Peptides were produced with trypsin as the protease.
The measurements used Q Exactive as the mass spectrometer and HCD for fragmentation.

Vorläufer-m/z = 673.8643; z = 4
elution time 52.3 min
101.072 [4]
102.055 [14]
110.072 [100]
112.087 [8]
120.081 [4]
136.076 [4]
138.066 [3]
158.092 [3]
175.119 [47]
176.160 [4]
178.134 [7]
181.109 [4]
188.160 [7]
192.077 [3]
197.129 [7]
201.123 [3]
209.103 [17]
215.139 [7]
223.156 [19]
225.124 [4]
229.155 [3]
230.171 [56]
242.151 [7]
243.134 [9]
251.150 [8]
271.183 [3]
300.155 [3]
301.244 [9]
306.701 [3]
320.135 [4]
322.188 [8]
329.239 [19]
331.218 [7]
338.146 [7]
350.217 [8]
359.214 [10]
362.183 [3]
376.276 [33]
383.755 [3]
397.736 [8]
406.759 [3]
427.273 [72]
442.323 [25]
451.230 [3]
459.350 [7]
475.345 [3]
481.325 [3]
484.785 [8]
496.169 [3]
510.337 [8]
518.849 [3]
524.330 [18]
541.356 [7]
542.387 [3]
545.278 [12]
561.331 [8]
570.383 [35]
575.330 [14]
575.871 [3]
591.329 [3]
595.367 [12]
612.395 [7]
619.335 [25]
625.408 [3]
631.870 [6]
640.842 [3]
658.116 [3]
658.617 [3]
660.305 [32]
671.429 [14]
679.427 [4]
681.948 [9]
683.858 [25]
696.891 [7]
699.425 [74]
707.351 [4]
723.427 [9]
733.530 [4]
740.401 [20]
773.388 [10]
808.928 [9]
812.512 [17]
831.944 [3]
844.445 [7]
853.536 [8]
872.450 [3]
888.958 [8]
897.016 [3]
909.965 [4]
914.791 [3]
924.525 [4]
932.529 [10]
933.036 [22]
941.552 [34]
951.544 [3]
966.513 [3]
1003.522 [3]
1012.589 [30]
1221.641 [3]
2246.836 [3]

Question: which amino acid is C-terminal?
It is arginine (R).

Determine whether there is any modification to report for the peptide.
Yes. Mods: a TMT 6/10/11-plex tag on the N-terminus and oxidation on M12.

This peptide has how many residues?
The peptide is 21 residues long.

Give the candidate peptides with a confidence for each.
[TMT6plex]-VLQEIEAHIEGM[Oxidation]EDLQAPLRR [confident]

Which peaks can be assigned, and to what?
  110.07 Imm-H
  699.43 b4
  427.27 y7^2
  230.17 intact tag
  175.12 y1
  570.38 b3
  941.55 b6
  1012.59 b7
  442.32 b2
  329.24 b1
  223.16 internal-HI-28
  524.33 y4-17
  812.51 b5
  209.10 internal-AH
  671.43 a4
  575.33 b8^2
  102.06 Imm-E
  595.37 y5-17
  723.43 y6-17
  301.24 a1
  243.13 internal-EI
  112.09 Imm-R-17
  251.15 internal-HI
  484.79 y8^2
  853.54 y7
  322.19 internal-AHI
  331.22 y2
  242.15 internal-LQ
  338.15 internal-EAH
  215.14 internal-EI-28
  541.36 y4
  612.40 y5
  631.87 b9^2
  101.07 Imm-Q
  181.11 internal-AH-28
  225.12 internal-EI-18
  707.35 y12-17^2
  320.14 internal-EAH-18
  924.53 b6-17
  451.23 internal-IEAH
  271.18 y4^2
  951.54 y8-17
  300.16 internal-IEG
  542.39 a3
  158.09 y1-17
  306.70 y5^2

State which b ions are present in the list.
b1, b2, b3, b4, b5, b6, b7, b8 and b9.

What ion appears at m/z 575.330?
m/z 575.330: b8^2, the first 8 residues (VLQEIEAH), charge 2+.

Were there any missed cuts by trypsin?
Uncut after R20; total 1.